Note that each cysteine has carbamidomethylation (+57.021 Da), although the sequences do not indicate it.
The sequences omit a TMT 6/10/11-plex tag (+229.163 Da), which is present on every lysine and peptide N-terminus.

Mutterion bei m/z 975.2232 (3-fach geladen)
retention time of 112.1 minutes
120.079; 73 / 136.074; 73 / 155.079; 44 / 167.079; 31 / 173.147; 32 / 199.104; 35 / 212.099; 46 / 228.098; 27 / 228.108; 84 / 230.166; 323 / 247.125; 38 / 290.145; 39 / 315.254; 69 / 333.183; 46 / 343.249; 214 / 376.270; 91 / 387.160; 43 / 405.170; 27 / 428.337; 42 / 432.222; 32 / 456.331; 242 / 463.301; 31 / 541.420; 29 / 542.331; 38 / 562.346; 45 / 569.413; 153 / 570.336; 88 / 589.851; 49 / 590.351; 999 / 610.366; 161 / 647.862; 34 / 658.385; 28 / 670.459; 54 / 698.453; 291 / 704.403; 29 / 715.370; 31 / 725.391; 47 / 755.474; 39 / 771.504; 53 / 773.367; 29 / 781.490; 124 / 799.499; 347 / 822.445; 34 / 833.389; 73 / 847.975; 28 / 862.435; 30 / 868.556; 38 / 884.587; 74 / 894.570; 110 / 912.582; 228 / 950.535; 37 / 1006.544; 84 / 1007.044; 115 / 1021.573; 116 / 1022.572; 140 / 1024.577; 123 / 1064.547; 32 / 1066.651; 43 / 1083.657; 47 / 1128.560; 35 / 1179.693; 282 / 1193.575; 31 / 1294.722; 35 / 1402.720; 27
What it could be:
#1 LLLETLPGYSLSLDPKDFSK (0.99)
PTMs: only the fixed ones
Precursor mass error: -15.3 ppm
Matched intensity: 76%
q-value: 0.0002
Protein match: Trafficking protein particle complex subunit 9 (Trappc9, Q3U0M1)
Location: 431-450
Organism: Mus musculus
Stretches of unproven order: P7-G8, S10-S12, P15-K16
What each peak is:
376.270 → y1
463.301 → y2
610.366 → y3
725.391 → y4
1179.693 → y6
590.351 → y6(2+)
1294.722 → y7
647.862 → y7(2+)
704.403 → y8(2+)
847.975 → y11(2+)
1006.544 → y14(2+)
343.249 → b1
456.331 → b2
569.413 → b3
698.453 → b4
799.499 → b5
912.582 → b6
1066.651 → b8
781.490 → b5-H2O
894.570 → b6-H2O
315.254 → a1
428.337 → a2
541.420 → a3
670.459 → a4
771.504 → a5
884.587 → a6
155.079 → int. PG
405.170 → int. PGYS
570.336 → int. DPK
120.079 → imm F
136.074 → imm Y
230.166 → whole tag
1007.044 → y14(2+) M+1

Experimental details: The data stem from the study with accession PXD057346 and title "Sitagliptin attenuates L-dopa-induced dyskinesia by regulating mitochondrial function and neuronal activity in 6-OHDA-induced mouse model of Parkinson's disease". Species sampled: Mus musculus. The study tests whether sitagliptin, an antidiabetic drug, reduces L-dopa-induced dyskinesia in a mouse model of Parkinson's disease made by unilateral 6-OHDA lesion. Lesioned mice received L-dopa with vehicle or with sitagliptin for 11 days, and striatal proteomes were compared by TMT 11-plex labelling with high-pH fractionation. Conditions of this sample: run type: fraction series; material: striatum; mixed conditions: vehicle + L-dopa and sitagliptin + L-dopa; fraction: fraction 03. Enzymatic digestion was performed using trypsin. Acquisition details: instrument Orbitrap Exploris 240, fragmentation HCD.